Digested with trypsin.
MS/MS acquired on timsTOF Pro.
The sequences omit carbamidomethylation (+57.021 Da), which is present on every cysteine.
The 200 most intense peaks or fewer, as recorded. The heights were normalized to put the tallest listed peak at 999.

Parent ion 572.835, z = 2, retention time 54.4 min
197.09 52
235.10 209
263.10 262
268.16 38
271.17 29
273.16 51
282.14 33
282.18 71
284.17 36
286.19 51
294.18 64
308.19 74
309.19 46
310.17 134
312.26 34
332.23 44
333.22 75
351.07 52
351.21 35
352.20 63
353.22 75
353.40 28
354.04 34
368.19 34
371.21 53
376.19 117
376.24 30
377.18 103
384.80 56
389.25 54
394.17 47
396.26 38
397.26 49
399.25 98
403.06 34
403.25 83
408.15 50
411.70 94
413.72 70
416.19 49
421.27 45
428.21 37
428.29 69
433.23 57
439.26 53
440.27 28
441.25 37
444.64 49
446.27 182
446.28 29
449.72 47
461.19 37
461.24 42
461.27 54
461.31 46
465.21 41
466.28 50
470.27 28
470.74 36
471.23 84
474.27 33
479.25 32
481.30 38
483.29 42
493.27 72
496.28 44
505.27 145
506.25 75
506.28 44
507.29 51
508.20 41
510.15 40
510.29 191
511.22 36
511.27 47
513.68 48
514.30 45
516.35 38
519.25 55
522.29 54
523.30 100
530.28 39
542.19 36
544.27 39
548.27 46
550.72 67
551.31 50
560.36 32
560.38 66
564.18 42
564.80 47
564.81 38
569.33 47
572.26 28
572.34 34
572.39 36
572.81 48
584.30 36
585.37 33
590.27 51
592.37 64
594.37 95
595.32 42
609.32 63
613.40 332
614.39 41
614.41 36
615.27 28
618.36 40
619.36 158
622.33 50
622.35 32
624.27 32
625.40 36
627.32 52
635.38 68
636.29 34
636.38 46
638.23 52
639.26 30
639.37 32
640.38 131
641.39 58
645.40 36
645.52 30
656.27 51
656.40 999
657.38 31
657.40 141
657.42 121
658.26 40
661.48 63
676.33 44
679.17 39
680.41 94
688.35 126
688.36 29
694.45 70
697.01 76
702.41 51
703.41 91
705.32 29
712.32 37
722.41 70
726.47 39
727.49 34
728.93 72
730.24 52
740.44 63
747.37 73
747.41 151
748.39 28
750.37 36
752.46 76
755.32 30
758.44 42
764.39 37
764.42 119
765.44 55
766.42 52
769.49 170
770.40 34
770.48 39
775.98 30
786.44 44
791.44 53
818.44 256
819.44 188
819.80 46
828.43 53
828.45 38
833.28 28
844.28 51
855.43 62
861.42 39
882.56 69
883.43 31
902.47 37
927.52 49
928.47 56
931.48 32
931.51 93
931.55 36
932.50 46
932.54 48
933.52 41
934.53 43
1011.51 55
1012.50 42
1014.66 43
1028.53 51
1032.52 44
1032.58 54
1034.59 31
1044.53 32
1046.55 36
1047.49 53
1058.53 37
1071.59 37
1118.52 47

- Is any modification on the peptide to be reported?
  Yes, it is modified: carbamylation on K8.

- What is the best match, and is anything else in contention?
  DFLIPIGK(carb)AK (prob. 0.85)

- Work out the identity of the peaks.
  656.40 is y6, 263.10 is b2, 235.10 is a2, 446.27 is y4, 769.49 is y7, 657.40 is y6 M+1, 376.19 is b3, 752.46 is y7-NH3, 882.56 is y8, 389.25 is y3, 439.26 is internal-PIGK(carb), 927.52 is b8, 770.48 is y7 M+1, 268.16 is internal-PIG, 639.37 is y6-NH3